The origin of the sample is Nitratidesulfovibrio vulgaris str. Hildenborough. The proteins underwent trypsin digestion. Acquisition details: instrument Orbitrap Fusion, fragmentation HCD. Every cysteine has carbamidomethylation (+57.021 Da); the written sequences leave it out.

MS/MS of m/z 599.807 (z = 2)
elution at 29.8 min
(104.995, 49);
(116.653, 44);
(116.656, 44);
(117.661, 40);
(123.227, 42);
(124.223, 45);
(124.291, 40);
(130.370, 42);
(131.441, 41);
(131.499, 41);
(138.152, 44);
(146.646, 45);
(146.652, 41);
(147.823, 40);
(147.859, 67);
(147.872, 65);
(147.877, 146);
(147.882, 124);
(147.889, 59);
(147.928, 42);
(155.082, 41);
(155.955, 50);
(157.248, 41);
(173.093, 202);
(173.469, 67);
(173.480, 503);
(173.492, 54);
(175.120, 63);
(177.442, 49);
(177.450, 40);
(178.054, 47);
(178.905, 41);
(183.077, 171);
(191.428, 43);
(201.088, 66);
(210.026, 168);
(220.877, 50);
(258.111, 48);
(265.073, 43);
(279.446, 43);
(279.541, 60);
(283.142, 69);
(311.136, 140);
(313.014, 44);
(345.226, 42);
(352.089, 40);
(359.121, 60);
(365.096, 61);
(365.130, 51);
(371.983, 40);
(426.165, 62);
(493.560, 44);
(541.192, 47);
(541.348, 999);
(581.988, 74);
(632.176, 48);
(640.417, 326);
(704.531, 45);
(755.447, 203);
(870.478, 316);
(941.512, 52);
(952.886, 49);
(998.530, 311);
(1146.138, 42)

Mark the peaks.
173.093 a2, 175.120 y1, 183.077 b2-H2O, 201.088 b2, 258.111 b3, 311.136 b4-H2O, 345.226 y3, 359.121 int. GADD, 426.165 b5-H2O, 541.192 b6-H2O, 541.348 y5, 640.417 y6, 755.447 y7, 870.478 y8, 941.512 y9, 998.530 y10

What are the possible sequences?
EAGADDVPVAVR
Confidence: high, 99%

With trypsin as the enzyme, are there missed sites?
None were missed.

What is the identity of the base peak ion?
The peak at m/z 541.348 belongs to y5, i.e. the last 5 residues (PVAVR), charge 1+.